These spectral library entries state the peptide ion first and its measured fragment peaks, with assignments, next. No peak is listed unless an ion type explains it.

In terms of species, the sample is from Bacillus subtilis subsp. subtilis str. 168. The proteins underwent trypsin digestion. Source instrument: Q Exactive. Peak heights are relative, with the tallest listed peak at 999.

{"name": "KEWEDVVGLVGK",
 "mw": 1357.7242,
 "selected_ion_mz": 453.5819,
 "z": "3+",
 "MZ": [129.102, 130.086, 143.118, 147.113, 171.113, 186.123, 187.107, 204.134, 270.182, 303.203, 473.308, 572.375, 688.291, 787.359],
 "relInt": [530, 92, 126, 170, 94, 146, 112, 748, 97, 421, 999, 341, 457, 228],
 "assignment": ["y1-H2O", "y1-NH3", "int(GL-CO)", "y1", "int(GL)", "y2-H2O", "y2-NH3", "y2", "int(VGL)", "y3", "y5", "y6", "b5", "b6"]}
Certainty: 99%